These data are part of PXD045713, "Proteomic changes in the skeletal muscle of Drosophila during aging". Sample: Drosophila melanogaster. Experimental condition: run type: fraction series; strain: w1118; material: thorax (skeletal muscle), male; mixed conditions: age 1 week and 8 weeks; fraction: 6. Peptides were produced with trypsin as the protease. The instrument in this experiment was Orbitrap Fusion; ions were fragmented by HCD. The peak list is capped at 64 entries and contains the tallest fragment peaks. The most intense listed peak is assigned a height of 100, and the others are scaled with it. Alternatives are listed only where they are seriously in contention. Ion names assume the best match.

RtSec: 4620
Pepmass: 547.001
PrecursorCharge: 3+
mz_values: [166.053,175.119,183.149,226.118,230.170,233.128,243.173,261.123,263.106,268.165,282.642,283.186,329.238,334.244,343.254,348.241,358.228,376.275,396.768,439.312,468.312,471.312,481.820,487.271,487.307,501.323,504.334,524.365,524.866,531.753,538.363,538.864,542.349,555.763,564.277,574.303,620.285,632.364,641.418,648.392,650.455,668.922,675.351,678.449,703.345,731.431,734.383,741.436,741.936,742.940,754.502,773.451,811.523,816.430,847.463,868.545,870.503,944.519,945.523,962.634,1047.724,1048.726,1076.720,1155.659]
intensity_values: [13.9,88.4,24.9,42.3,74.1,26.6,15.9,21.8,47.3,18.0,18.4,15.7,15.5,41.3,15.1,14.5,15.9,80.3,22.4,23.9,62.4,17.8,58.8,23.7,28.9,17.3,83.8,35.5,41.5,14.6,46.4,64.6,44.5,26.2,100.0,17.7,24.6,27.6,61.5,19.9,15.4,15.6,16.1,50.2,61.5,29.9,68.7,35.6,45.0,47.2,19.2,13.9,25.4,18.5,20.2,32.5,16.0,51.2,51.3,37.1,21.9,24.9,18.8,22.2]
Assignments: {"175.119": "y1 +R", "564.277": "y4 +PYE", "282.642": "y4++", "734.383": "y6 +GI", "847.463": "y7 +I", "944.519": "y8 +P", "329.238": "b1 +[TMT6plex]-V", "243.173": "b2++ +R", "348.241": "b4++ +PL", "396.768": "b5++ +P", "962.634": "b7 +IG", "481.820": "b7++", "538.363": "b8++ +I", "468.312": "b2-NH3", "283.186": "b3-NH3++", "678.449": "b4-NH3", "268.165": "int. PIG", "230.170": "intact tag", "945.523": "y8 iso1"}
Putative peptide: [TMT6plex]-VRPLPIGIPYER
Est. probability: 99%
Molecular formula: C74[13C]4H128N19[15N]O18
Calculated monoisotopic mass: 1637.9820 Da
Share of listed intensity explained: 37%
Backbone bonds with an ion: 8 of 11
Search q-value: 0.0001
Protein match: BcDNA.GH08860 (Tps1, Q9Y119)